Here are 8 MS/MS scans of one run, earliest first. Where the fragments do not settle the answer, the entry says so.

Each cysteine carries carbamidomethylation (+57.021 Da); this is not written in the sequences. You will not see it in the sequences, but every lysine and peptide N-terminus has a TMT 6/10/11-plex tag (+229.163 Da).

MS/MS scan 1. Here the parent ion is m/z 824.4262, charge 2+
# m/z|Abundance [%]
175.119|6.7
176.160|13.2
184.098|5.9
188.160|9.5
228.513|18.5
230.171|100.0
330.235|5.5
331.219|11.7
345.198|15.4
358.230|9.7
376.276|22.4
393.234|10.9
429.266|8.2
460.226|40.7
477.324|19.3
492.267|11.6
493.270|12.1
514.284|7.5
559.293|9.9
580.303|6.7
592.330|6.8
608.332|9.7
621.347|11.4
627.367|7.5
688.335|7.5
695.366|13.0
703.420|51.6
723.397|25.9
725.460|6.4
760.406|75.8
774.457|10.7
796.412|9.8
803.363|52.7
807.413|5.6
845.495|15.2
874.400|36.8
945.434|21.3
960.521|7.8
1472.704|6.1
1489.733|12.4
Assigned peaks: 376.276: y1 +K | 477.324: y2 +T | 703.420: y4 +PE | 774.457: y5 +A | 845.495: y6 +A | 960.521: y7 +D | 345.198: b1 +D | 460.226: b2 +D | 559.293: b3 +V | 688.335: b4 +E | 803.363: b5 +D | 874.400: b6 +A | 945.434: b7 +A | 230.171: tag ion
Sequence: DDVEDAAPETK (0.99)
Matched intensity: 56%; Backbone bonds with an ion: 9 of 10; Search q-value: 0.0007

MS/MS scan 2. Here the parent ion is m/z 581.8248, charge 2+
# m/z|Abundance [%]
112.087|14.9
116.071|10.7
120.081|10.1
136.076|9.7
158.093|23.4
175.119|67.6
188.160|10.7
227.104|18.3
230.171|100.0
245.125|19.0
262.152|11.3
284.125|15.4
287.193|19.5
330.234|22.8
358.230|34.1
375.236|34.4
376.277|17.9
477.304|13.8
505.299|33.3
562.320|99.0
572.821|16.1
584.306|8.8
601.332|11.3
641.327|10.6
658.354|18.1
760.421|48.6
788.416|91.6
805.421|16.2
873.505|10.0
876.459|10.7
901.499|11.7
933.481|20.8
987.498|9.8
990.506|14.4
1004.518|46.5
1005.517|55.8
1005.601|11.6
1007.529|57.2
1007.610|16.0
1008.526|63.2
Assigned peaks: 175.119: y1 +R | 262.152: y2 +S | 375.236: y3 +L | 601.332: y5 +PE | 658.354: y6 +G | 805.421: y7 +F | 876.459: y8 +A | 287.193: b1 +G | 358.230: b2 +A | 505.299: b3 +F | 562.320: b4 +G | 788.416: b6 +PE | 901.499: b7 +L | 158.093: y1-NH3 | 245.125: y2-NH3 | 584.306: y5-NH3 | 641.327: y6-NH3 | 330.234: a2 | 477.304: a3 | 760.421: a6 | 873.505: a7 | 572.821: p-H2O++ | 227.104: internal-PE | 284.125: internal-GPE | 112.087: imm(R-NH3) | 120.081: imm(F) | 230.171: tag ion
Sequence: GAFGPELSR (0.99)
Matched intensity: 70%; Backbone bonds with an ion: 7 of 8; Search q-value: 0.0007

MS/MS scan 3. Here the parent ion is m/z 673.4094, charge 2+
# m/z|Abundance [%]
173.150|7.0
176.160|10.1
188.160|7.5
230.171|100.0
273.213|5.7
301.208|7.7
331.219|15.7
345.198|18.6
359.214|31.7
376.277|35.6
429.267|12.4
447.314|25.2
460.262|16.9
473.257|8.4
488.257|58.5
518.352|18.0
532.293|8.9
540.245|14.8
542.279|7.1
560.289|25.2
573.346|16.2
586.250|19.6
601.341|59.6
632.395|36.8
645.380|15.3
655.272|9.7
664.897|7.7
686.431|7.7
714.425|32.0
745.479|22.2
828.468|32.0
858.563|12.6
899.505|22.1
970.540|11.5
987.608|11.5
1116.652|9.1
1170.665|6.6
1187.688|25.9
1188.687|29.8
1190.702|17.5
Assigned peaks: 376.277: y1 +K | 447.314: y2 +A | 518.352: y3 +A | 632.395: y4 +N | 745.479: y5 +I | 858.563: y6 +L | 987.608: y7 +E | 359.214: b1 +E | 488.257: b2 +E | 601.341: b3 +L | 714.425: b4 +I | 828.468: b5 +N | 899.505: b6 +A | 970.540: b7 +A | 331.219: a1 | 460.262: a2 | 573.346: a3 | 686.431: a4 | 664.897: p-NH3++ | 230.171: tag ion
Sequence: EELINAAK (0.99)
Matched intensity: 68%; Backbone bonds with an ion: 7 of 7; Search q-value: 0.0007

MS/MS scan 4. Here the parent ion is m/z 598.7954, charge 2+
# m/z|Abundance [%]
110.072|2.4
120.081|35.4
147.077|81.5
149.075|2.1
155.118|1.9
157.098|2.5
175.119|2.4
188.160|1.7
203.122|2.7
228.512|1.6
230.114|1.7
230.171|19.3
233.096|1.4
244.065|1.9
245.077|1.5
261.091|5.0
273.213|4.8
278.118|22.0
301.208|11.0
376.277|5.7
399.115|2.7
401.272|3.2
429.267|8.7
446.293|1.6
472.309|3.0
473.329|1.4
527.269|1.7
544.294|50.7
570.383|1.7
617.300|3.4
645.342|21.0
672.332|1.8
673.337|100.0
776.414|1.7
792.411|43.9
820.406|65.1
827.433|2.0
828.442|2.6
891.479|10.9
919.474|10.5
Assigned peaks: 147.077: y1 +Q | 278.118: y2 +M | 301.208: b1 +A | 429.267: b2 +Q | 544.294: b3 +D | 673.337: b4 +E | 820.406: b5 +F | 919.474: b6 +V | 261.091: y2-NH3 | 527.269: b3-NH3 | 273.213: a1 | 401.272: a2 | 645.342: a4 | 792.411: a5 | 891.479: a6 | 245.077: internal-DE | 120.081: imm(F) | 230.171: tag ion
Sequence: AQDEFVMQ (0.99)
Matched intensity: 91%; Backbone bonds with an ion: 7 of 7; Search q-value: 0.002

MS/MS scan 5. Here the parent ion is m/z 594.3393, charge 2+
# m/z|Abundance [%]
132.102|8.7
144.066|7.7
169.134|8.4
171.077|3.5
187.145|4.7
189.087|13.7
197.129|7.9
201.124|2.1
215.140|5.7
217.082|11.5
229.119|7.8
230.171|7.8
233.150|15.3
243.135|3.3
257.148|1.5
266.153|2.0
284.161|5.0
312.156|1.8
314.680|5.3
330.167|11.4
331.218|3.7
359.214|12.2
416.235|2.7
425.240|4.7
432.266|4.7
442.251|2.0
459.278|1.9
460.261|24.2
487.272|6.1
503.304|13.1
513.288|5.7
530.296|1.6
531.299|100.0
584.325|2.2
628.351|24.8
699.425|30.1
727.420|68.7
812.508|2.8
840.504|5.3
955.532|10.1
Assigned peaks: 132.102: y1 +L | 233.150: y2 +T | 359.214: b1 +E | 460.261: b2 +T | 531.299: b3 +A | 628.351: b4 +P | 727.420: b5 +V | 840.504: b6 +I | 955.532: b7 +D | 215.140: y2-H2O | 330.167: y3-H2O | 442.251: b2-H2O | 513.288: b3-H2O | 331.218: a1 | 432.266: a2 | 503.304: a3 | 699.425: a5 | 812.508: a6 | 169.134: internal-PV-CO | 189.087: internal-DT-CO | 197.129: internal-PV | 201.124: internal-ID-CO | 217.082: internal-DT | 229.119: internal-ID | 425.240: internal-PVID | 230.171: tag ion
Sequence: ETAPVIDTL (0.99)
Matched intensity: 89%; Backbone bonds with an ion: 8 of 8; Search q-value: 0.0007

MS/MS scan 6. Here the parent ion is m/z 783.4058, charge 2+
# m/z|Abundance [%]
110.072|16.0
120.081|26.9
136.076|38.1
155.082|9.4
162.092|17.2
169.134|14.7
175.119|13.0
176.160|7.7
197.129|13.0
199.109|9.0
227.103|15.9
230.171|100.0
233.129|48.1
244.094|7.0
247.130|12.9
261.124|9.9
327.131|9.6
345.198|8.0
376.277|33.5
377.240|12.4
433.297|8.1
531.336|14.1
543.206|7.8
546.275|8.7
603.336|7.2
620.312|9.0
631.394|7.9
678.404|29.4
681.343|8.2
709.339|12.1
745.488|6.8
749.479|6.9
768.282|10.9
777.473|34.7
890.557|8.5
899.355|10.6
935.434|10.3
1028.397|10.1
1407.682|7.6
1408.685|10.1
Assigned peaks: 175.119: y1 +R | 631.394: y5 | 345.198: b1 +D | 546.275: b3 +SN | 709.339: b4 +Y | 935.434: b6 +PE | 681.343: a4 | 120.081: imm(F) | 136.076: imm(Y) | 230.171: tag ion
Sequence: DSNYPEFPVLR (0.70)

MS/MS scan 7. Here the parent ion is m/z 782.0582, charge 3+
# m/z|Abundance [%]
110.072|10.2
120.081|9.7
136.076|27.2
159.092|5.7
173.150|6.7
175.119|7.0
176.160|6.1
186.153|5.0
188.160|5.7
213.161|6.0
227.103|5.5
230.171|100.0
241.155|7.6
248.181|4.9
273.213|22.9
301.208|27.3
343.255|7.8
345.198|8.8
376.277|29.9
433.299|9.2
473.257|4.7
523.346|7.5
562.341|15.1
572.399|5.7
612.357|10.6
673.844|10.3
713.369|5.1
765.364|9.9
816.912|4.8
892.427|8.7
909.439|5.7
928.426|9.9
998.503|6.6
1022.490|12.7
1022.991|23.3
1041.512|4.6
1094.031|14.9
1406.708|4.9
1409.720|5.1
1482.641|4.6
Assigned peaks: none made
Sequence: none found

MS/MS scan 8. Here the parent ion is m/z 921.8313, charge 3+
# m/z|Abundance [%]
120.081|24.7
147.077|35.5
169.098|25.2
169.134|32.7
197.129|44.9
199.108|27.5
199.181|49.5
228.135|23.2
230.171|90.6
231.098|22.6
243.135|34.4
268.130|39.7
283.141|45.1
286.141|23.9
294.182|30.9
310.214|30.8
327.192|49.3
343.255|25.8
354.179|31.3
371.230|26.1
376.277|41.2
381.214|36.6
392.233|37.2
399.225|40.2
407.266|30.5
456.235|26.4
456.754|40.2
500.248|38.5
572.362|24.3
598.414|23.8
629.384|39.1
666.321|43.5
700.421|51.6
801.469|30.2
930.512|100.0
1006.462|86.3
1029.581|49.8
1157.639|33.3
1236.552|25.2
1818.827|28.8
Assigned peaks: 147.077: y1 +Q | 500.248: y5 | 343.255: b1 +L | 572.362: b4 +ASA | 629.384: b5 +G | 700.421: b6 +A | 801.469: b7 +T | 930.512: b8 +E | 1029.581: b9 +V | 1157.639: b10 +Q | 283.141: internal-PAN | 310.214: internal-PVL | 354.179: internal-PANA | 230.171: tag ion
Sequence: LASAGATEVQIDEPVLVLDLPANAQ (0.90)
Matched intensity: 41%; Backbone bonds with an ion: 10 of 24; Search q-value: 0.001

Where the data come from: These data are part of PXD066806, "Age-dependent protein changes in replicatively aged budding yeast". Source organism: Saccharomyces cerevisiae. Nuclei isolated with a kit, bead-beaten in urea buffer, reduced, alkylated, methanol/chloroform precipitated, trypsin digested, C18 desalted, TMT labelled and pooled; nano C18 LC, 2 h gradient, Q Exactive HF-X, HCD MS2. Conditions of this sample: strain: BY4743 (diploid); material: isolated nuclei. Enzymatic digestion was performed using trypsin.